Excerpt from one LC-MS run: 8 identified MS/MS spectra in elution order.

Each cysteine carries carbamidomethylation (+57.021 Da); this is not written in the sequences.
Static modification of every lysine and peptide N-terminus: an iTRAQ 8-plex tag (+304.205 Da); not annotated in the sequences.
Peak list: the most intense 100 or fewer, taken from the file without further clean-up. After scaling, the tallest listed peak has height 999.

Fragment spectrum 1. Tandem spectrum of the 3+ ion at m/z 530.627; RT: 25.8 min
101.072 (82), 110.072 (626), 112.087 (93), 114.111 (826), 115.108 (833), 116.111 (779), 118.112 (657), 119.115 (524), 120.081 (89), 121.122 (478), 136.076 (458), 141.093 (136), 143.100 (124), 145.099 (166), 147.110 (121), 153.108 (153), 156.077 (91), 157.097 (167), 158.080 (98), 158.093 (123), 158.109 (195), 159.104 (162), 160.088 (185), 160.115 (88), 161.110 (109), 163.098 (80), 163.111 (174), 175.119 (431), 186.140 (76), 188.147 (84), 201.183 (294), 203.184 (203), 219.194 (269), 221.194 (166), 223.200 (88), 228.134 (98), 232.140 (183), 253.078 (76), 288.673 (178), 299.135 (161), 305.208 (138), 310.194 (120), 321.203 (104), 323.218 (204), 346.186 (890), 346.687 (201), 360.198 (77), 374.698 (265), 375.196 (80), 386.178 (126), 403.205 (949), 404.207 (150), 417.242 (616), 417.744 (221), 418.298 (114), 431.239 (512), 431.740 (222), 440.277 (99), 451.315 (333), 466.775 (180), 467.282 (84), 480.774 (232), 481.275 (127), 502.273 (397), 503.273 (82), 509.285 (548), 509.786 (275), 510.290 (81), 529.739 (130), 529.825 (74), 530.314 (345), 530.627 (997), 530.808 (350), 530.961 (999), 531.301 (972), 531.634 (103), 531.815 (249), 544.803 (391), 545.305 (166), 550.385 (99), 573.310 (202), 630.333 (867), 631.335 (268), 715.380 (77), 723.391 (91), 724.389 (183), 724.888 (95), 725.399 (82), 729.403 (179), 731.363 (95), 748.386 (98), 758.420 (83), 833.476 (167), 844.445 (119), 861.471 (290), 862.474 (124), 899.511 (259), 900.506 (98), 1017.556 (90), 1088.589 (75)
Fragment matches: 175.12 (y1 +R); 232.14 (y2 +G); 346.19 (y4 +GG); 403.21 (y5 +G); 502.27 (y6 +V); 573.31 (y7 +A); 630.33 (y8 +G); 729.40 (y9 +V); 899.51 (y11 +GL); 288.67 (b2^2+ +RD); 748.39 (b4 +DG); 374.70 (b4^2+); 861.47 (b5 +L); 431.24 (b5^2+); 480.77 (b6^2+ +V); 1017.56 (b7 +G); 509.29 (b7^2+); 1088.59 (b8 +A); 544.80 (b8^2+); 158.09 (y1-NH3); 386.18 (y5-NH3); 731.36 (b4-NH3); 844.45 (b5-NH3); 833.48 (a5); 530.63 (precursor^3+); 157.10 (VG internal); 228.13 (VGA internal); 112.09 (immonium R-NH3); 114.11 (reporter); 115.11 (reporter); 116.11 (reporter); 118.11 (reporter); 119.12 (reporter); 121.12 (reporter); 375.20 (b4^2+ isotope); 404.21 (y5 isotope); 431.74 (b5^2+ isotope); 481.28 (b6^2+ isotope); 503.27 (y6 isotope); 509.79 (b7^2+ isotope); 510.29 (b7^2+ 2nd isotope); 530.96 (precursor^3+ isotope); 531.30 (precursor^3+ 2nd isotope); 531.63 (precursor^3+ 3rd isotope); 545.31 (b8^2+ isotope); 631.34 (y8 isotope); 862.47 (b5 isotope)
Matches:
- RDDGLVGAVGGGGR - secure
Mods: only the fixed ones
Calculated mass: 1588.8588 Da
Backbone bonds with an ion: 11 of 13
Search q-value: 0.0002

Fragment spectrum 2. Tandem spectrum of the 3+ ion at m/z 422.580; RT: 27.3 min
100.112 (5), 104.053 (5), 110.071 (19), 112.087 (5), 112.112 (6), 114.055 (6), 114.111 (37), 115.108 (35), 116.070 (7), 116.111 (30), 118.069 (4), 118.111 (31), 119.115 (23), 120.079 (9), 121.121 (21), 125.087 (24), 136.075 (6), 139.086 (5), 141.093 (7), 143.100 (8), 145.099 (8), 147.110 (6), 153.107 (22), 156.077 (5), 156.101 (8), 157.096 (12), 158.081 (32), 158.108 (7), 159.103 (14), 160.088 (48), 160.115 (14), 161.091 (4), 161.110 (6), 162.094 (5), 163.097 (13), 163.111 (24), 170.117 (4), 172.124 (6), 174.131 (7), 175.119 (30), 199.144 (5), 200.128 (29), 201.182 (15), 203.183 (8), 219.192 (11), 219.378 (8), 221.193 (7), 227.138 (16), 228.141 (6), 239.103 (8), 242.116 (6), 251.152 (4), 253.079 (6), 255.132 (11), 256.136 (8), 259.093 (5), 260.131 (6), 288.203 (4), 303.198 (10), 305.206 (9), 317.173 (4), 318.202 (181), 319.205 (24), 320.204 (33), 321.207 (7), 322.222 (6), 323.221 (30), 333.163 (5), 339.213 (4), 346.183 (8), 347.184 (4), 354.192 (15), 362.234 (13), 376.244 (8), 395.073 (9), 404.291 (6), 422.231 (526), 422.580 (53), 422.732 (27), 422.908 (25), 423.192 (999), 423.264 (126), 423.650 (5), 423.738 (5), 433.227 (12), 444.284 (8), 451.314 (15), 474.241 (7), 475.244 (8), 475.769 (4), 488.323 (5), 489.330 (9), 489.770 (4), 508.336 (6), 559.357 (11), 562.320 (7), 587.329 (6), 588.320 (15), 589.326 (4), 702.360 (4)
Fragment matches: 175.12 (y1 +R); 288.20 (y2 +I); 488.32 (y4 +SI); 559.36 (y5 +A); 354.19 (b3^2+ +RMD); 433.23 (b5^2+ +AS); 489.77 (b6^2+ +I); 422.58 (precursor^3+); 104.05 (immonium M); 112.09 (immonium R-NH3); 114.11 (reporter); 115.11 (reporter); 116.11 (reporter); 118.11 (reporter); 119.12 (reporter); 121.12 (reporter)
Matches:
- RMDASIIR - probable
Mods: only the fixed ones
Calculated mass: 1264.7228 Da
Backbone bonds with an ion: 5 of 7
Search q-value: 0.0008

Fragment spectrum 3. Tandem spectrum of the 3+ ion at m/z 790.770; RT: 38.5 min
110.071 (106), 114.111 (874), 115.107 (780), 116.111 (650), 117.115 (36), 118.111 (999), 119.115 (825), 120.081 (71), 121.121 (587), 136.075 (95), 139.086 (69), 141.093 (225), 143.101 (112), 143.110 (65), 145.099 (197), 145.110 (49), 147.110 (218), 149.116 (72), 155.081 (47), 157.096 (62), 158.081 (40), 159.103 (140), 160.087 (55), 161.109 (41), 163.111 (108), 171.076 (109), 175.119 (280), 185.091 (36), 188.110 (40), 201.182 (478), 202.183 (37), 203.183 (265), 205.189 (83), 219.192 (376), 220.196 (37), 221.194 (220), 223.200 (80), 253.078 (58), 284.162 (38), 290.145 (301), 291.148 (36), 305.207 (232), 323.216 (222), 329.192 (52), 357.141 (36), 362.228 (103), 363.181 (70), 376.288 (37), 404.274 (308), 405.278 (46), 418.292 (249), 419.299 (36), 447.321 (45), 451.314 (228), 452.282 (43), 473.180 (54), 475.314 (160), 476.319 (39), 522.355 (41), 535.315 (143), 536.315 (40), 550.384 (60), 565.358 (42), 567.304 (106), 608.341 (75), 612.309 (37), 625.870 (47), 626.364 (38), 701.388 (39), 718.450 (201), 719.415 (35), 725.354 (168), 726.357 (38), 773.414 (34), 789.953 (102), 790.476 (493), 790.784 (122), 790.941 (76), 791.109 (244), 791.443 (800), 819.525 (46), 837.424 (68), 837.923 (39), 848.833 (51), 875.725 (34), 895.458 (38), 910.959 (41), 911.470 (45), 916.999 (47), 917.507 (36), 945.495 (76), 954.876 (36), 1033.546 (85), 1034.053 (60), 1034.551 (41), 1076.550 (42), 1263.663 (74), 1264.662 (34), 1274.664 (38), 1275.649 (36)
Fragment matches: 451.31 (y1 +K); 550.38 (y2 +V); 452.28 (b1 +F); 567.30 (b2 +D); 608.34 (b5^2+ +TKD); 837.42 (b9^2+); 910.96 (b10^2+ +F); 114.11 (reporter); 115.11 (reporter); 116.11 (reporter); 117.12 (reporter); 118.11 (reporter); 119.12 (reporter); 121.12 (reporter); 837.92 (b9^2+ isotope)
Matches:
- FDTKDEAEEFVK - probable
Mods: only the fixed ones
Calculated mass: 2369.2883 Da
Backbone bonds with an ion: 6 of 11
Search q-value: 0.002

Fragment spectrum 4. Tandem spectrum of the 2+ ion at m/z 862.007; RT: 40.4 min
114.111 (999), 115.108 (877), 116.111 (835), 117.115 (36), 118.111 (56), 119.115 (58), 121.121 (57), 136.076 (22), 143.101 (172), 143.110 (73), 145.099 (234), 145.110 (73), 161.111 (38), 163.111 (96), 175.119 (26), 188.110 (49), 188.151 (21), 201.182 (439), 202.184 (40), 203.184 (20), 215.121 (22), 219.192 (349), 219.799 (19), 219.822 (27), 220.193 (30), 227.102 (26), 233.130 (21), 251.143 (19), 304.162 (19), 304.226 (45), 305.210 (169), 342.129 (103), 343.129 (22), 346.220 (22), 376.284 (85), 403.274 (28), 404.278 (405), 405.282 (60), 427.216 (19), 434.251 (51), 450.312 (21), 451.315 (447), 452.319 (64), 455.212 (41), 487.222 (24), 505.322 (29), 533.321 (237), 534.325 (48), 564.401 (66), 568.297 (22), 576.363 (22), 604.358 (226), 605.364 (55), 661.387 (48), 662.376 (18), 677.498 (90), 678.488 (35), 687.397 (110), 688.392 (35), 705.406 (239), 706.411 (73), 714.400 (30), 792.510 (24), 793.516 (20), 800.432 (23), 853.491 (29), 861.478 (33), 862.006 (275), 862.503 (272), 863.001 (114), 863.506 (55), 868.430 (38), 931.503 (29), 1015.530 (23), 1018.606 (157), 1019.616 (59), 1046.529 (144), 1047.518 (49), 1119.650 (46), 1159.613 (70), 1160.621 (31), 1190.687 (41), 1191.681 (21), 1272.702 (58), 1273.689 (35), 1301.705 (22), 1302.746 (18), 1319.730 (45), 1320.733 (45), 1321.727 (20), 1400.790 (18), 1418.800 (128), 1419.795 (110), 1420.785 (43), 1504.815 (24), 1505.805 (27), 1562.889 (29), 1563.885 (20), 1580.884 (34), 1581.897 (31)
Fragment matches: 451.32 (y1 +K); 564.40 (y2 +I); 792.51 (y4 +DL); 1018.61 (y6 +PE); 1119.65 (y7 +T); 1190.69 (y8 +A); 1319.73 (y9 +E); 404.28 (b1 +V); 533.32 (b2 +E); 604.36 (b3 +A); 705.41 (b4 +T); 931.50 (b6 +PE); 1046.53 (b7 +D); 1159.61 (b8 +L); 1272.70 (b9 +I); 1301.71 (y9-H2O); 687.40 (b4-H2O); 376.28 (a1); 505.32 (a2); 576.36 (a3); 853.49 (precursor-NH3^2+); 862.01 (precursor^2+); 227.10 (PE internal); 342.13 (PED internal); 455.21 (PEDL internal); 568.30 (PEDLI internal); 305.21 (intact tag); 114.11 (reporter); 115.11 (reporter); 116.11 (reporter); 117.12 (reporter); 118.11 (reporter); 119.12 (reporter); 121.12 (reporter); 343.13 (PED internal isotope); 405.28 (b1 isotope); 452.32 (y1 isotope); 534.33 (b2 isotope); 605.36 (b3 isotope); 706.41 (b4 isotope); 793.52 (y4 isotope); 862.50 (precursor^2+ isotope); 863.00 (precursor^2+ 2nd isotope); 863.51 (precursor^2+ 3rd isotope); 1019.62 (y6 isotope); 1160.62 (b8 isotope); 1191.68 (y8 isotope); 1320.73 (y9 isotope); 1321.73 (y9 2nd isotope)
Matches:
- VEATPEDLIK - secure
Mods: only the fixed ones
Calculated mass: 1722.0025 Da
Backbone bonds with an ion: 8 of 9
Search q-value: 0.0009

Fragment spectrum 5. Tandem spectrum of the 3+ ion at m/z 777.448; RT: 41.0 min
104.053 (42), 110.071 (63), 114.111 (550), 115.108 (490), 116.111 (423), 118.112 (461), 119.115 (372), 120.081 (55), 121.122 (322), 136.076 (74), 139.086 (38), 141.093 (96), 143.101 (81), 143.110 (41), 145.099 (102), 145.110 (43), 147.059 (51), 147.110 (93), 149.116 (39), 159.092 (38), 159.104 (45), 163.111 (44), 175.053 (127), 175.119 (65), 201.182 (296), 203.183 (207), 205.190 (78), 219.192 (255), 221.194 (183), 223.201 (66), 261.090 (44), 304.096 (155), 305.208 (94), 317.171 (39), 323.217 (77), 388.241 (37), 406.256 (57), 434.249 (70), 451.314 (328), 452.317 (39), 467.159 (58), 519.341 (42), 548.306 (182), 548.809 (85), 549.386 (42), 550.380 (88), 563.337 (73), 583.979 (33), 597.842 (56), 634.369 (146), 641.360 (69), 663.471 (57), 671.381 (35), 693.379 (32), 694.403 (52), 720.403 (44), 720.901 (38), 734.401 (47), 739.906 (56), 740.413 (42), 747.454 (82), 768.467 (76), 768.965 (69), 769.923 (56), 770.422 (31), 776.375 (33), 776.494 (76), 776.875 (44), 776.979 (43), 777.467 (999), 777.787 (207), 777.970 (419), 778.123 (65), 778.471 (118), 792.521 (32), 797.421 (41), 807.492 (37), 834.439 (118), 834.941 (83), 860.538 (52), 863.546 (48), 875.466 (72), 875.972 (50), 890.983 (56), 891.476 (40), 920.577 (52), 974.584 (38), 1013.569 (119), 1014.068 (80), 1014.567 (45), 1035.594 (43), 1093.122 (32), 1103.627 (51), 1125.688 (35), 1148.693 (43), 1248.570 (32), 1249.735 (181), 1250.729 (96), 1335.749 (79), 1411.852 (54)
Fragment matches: 451.31 (y1 +K); 550.38 (y2 +V); 663.47 (y3 +L); 792.52 (y4 +E); 863.55 (y5 +A); 434.25 (b1 +E); 548.31 (b5^2+); 597.84 (b6^2+ +V); 641.36 (b7^2+ +S); 734.40 (b8^2+ +W); 769.92 (b9^2+ +A); 834.44 (b10^2+ +E); 890.98 (b11^2+ +L); 388.24 (y4-NH3^2+); 406.26 (a1); 159.09 (immonium W); 114.11 (reporter); 115.11 (reporter); 116.11 (reporter); 118.11 (reporter); 119.12 (reporter); 121.12 (reporter); 452.32 (y1 isotope); 548.81 (b5^2+ isotope); 770.42 (b9^2+ isotope); 834.94 (b10^2+ isotope)
Matches:
- EGKGDVSWAELVK - secure
Mods: only the fixed ones
Calculated mass: 2329.3410 Da
Backbone bonds with an ion: 9 of 12
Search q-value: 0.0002
Looks chimeric with: TLDLLNEK, charge 2, m/z 777.47; its peaks: 519.34 (b2); 634.37 (b3); 694.40 (y3); 747.45 (b4); 860.54 (b5); 1035.59 (y6)

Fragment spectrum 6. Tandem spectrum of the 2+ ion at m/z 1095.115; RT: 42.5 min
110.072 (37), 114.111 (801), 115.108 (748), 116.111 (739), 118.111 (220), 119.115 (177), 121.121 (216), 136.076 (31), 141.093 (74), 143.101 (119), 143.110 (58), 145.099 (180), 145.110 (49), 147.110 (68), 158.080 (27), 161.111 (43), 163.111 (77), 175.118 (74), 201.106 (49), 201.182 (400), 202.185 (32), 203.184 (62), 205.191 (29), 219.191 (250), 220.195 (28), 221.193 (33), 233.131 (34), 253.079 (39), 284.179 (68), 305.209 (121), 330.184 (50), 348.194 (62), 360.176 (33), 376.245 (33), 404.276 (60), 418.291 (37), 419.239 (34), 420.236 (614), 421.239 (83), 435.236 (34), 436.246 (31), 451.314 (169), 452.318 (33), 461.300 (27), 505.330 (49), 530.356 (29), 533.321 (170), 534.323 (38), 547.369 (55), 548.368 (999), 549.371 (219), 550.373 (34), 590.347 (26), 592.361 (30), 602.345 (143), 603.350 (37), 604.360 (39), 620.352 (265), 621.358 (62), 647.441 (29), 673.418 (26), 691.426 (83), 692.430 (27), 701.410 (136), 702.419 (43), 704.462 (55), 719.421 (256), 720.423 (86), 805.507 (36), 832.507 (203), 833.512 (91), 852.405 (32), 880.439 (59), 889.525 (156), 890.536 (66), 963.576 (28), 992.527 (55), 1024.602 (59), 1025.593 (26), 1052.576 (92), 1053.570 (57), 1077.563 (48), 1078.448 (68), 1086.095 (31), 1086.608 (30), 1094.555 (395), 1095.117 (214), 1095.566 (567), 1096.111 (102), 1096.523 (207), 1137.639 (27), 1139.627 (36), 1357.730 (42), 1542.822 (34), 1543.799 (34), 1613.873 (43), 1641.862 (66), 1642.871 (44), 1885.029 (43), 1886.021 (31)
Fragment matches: 451.31 (y1 +K); 548.37 (y2 +P); 647.44 (y3 +V); 704.46 (y4 +G); 805.51 (y5 +T); 963.58 (y7 +GT); 1137.64 (y9 +SS); 1357.73 (y11 +GY); 420.24 (b1 +D); 533.32 (b2 +L); 620.35 (b3 +S); 719.42 (b4 +V); 832.51 (b5 +L); 889.53 (b6 +G); 1052.58 (b7 +Y); 1139.63 (b8 +S); 1542.82 (b13); 1641.86 (b14 +V); 530.36 (y2-H2O); 602.35 (b3-H2O); 701.41 (b4-H2O); 505.33 (a2); 592.36 (a3); 691.43 (a4); 1024.60 (a7); 1613.87 (a14); 1086.10 (precursor-H2O^2+); 1095.12 (precursor^2+); 136.08 (immonium Y); 114.11 (reporter); 115.11 (reporter); 116.11 (reporter); 118.11 (reporter); 119.12 (reporter); 121.12 (reporter); 421.24 (b1 isotope); 452.32 (y1 isotope); 534.32 (b2 isotope); 549.37 (y2 isotope); 550.37 (y2 2nd isotope); 603.35 (b3-H2O isotope); 621.36 (b3 isotope); 692.43 (a4 isotope); 702.42 (b4-H2O isotope); 720.42 (b4 isotope); 833.51 (b5 isotope); 890.54 (b6 isotope); 1053.57 (b7 isotope); 1642.87 (b14 isotope)
Matches:
- DLSVLGYSSGTTGVPK - secure
Mods: only the fixed ones
Calculated mass: 2188.2201 Da
Backbone bonds with an ion: 14 of 15
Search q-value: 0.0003

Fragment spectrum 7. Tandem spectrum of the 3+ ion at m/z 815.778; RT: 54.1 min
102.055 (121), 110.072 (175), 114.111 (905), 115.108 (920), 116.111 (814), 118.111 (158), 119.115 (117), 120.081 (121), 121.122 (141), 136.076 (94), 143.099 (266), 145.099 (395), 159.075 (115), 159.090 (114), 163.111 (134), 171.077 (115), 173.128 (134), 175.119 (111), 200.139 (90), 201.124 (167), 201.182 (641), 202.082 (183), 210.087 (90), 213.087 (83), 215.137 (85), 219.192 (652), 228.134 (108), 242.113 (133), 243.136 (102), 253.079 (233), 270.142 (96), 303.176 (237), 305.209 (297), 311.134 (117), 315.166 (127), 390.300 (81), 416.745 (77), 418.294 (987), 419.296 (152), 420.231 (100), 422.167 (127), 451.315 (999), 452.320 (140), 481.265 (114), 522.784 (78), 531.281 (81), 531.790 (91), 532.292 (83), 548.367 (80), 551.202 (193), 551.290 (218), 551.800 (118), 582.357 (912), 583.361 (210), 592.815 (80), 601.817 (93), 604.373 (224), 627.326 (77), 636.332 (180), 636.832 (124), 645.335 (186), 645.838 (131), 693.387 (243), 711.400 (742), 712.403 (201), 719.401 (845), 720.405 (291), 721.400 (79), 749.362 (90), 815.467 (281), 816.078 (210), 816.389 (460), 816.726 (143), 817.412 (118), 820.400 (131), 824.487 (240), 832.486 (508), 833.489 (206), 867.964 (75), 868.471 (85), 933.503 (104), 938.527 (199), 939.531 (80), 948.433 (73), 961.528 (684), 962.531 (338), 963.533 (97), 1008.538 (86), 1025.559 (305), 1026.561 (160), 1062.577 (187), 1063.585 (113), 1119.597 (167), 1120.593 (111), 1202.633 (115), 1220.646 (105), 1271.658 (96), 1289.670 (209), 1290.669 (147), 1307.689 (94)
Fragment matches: 451.32 (y1 +K); 582.36 (y2 +M); 711.40 (y3 +E); 824.49 (y4 +L); 938.53 (y5 +N); 1025.56 (y6 +S); 418.29 (b1 +I); 604.37 (b2 +W); 719.40 (b3 +D); 832.49 (b4 +I); 961.53 (b5 +E); 1062.58 (b6 +T); 1119.60 (b7 +G); 1220.65 (b8 +T); 693.39 (y3-H2O); 1008.54 (y6-NH3); 1202.63 (b8-H2O); 1289.67 (b9-H2O); 390.30 (a1); 159.08 (TG internal); 173.13 (SL-CO internal); 200.14 (NL-CO internal); 201.12 (SL internal); 202.08 (SN internal); 215.14 (IE-CO internal); 228.13 (NL internal); 243.14 (IE internal); 315.17 (LSN internal); 102.06 (immonium E); 159.09 (immonium W); 305.21 (intact tag); 114.11 (reporter); 115.11 (reporter); 116.11 (reporter); 118.11 (reporter); 119.12 (reporter); 121.12 (reporter); 419.30 (b1 isotope); 452.32 (y1 isotope); 583.36 (y2 isotope); 712.40 (y3 isotope); 720.41 (b3 isotope); 833.49 (b4 isotope); 939.53 (y5 isotope); 962.53 (b5 isotope); 963.53 (b5 2nd isotope); 1026.56 (y6 isotope); 1063.59 (b6 isotope); 1120.59 (b7 isotope); 1290.67 (b9-H2O isotope)
Matches:
- IWDIETGTSLSNLEMK - secure
Mods: only the fixed ones
Calculated mass: 2444.3082 Da
Backbone bonds with an ion: 14 of 15
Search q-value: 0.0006

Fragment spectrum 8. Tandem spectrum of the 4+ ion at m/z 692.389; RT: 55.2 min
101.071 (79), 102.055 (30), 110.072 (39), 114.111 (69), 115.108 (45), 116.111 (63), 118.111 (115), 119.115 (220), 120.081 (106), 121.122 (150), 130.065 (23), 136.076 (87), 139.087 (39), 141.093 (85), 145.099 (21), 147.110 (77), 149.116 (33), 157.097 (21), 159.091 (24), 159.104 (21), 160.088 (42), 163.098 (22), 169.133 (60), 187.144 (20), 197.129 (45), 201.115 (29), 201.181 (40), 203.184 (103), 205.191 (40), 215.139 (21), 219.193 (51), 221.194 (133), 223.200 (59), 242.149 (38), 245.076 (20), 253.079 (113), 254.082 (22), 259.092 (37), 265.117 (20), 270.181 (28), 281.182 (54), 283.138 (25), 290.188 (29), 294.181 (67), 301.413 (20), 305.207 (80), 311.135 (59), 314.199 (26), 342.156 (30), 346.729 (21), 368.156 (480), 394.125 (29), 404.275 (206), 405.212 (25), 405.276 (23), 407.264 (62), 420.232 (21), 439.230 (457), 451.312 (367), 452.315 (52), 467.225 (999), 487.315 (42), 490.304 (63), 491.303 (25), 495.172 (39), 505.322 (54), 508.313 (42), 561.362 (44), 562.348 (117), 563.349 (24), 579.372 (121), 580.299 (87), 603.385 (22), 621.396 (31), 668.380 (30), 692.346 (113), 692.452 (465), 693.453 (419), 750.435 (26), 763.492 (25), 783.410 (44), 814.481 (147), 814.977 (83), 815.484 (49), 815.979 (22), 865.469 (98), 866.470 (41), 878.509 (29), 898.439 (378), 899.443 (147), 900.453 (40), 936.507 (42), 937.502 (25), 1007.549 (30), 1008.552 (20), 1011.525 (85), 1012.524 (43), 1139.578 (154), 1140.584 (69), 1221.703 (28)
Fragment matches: 451.31 (y1 +K); 579.37 (y2 +Q); 290.19 (y2^2+); 346.73 (y3^2+ +L); 763.49 (y4 +A); 878.51 (y5 +D); 1007.55 (y6 +E); 1221.70 (y8 +TI); 814.48 (y12^2+); 404.28 (b1 +V); 505.32 (b2 +T); 668.38 (b3 +Y); 783.41 (b4 +D); 898.44 (b5 +D); 1011.53 (b6 +I); 1139.58 (b7 +Q); 561.36 (y2-H2O); 562.35 (y2-NH3); 487.32 (b2-H2O); 102.06 (immonium E); 136.08 (immonium Y); 305.21 (intact tag); 114.11 (reporter); 115.11 (reporter); 116.11 (reporter); 118.11 (reporter); 119.12 (reporter); 121.12 (reporter); 405.28 (b1 isotope); 452.32 (y1 isotope); 563.35 (y2-NH3 isotope); 814.98 (y12^2+ isotope); 815.48 (y12^2+ 2nd isotope); 815.98 (y12^2+ 3rd isotope); 899.44 (b5 isotope); 900.45 (b5 2nd isotope); 1008.55 (y6 isotope); 1012.52 (b6 isotope); 1140.58 (b7 isotope)
Matches:
- VTYDDIQPPVLTIEDALQK - secure
Mods: only the fixed ones
Calculated mass: 2765.5312 Da
Backbone bonds with an ion: 14 of 18
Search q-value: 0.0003

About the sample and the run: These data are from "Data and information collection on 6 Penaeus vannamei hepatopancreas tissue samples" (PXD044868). The sample was sourced from Penaeus vannamei. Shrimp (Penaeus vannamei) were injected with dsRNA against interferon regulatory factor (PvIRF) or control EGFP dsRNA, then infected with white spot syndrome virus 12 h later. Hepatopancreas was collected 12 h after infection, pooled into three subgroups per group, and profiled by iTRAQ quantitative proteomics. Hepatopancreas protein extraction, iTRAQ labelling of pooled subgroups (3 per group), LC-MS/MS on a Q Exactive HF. Experimental condition: material: hepatopancreas; treatment: white spot syndrome virus infection; time: 12 h post infection. Proteins were cut into peptides with trypsin. Acquisition was done on Q Exactive HF.